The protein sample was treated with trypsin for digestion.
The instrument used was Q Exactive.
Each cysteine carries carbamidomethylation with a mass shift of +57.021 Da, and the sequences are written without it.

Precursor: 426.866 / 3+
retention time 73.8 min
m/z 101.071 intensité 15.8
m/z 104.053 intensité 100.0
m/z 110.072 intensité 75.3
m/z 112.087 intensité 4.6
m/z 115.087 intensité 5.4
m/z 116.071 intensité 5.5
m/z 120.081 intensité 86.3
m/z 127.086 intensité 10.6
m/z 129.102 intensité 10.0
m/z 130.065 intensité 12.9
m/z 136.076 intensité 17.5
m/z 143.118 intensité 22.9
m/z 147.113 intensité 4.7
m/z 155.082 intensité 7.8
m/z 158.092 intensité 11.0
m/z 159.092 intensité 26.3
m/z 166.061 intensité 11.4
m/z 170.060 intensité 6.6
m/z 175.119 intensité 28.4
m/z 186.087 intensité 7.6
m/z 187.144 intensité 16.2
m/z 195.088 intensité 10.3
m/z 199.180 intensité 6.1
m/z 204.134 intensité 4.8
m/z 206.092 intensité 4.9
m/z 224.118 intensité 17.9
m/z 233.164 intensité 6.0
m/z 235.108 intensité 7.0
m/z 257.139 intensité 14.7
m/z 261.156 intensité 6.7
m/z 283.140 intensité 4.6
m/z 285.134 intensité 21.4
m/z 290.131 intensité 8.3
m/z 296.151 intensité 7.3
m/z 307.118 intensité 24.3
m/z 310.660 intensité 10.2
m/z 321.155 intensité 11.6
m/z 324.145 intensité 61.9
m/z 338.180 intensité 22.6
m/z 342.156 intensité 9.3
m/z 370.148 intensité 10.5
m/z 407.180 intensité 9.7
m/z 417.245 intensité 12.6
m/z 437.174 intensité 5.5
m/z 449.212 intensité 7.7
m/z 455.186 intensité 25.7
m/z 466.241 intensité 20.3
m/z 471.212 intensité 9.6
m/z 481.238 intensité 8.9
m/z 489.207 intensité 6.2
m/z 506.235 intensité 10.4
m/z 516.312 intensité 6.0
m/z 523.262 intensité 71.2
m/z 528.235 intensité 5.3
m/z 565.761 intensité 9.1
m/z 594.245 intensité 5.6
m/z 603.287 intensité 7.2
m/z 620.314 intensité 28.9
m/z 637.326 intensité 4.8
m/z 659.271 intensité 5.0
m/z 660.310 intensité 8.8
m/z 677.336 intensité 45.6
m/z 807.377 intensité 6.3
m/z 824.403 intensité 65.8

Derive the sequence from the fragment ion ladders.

With m/z 426.866 and charge 3+, the precursor has a neutral mass of 1277.576 Da.

With water plus a proton (19.018) as the starting point, the y ladder from the C-terminus reads:
y1 175.119: +156.101 = R
y2 338.180: +163.061 = Y
y3 466.241: +128.061 = Q
y4 523.262: +57.021 = G
y5 620.314: +97.052 = P
y6 677.336: +57.022 = G
y7 824.403: +147.067 = F
Last y -> MH+ (whole peptide): 454.18 = a gap, not read here

Reading the b ions from the N-terminus, with a proton (1.007) as the start:
b(n) 455.186: +454.179 = a gap, not read here
b(n) 659.271: +204.085 = a gap that fits F + G (order open)

These singly charged ions give only part of the sequence: (454.179 Da)FGPGQYR.

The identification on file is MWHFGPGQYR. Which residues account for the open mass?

454.179: MWH, 454.179 by calculation
Total: 1277.576 Da calculated, 1277.576 Da from the precursor.

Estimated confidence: confident
Peak labels: 101.071 = immonium Q, 104.053 = immonium M, 110.072 = immonium H, 112.087 = immonium R-NH3, 120.081 = immonium F, 127.086 = internal-GP-CO, 136.076 = immonium Y, 155.082 = internal-GP, 158.092 = y1-NH3, 159.092 = immonium W, 175.119 = y1, 186.087 = internal-GQ, 257.139 = internal-HF-CO, 283.140 = internal-PGQ, 285.134 = internal-HF, 290.131 = a2, 296.151 = internal-WH-CO, 310.660 = y5++, 321.155 = y2-NH3, 324.145 = internal-WH, 338.180 = y2, 342.156 = internal-HFG, 407.180 = b7++, 437.174 = b3-H2O, 449.212 = y3-NH3, 455.186 = b3, 466.241 = y3, 471.212 = b8++, 481.238 = y8++, 506.235 = y4-NH3, 523.262 = y4, 528.235 = internal-WHFG, 565.761 = y9-NH3++, 603.287 = y5-NH3, 620.314 = y5, 659.271 = b5, 660.310 = y6-NH3, 677.336 = y6, 807.377 = y7-NH3, 824.403 = y7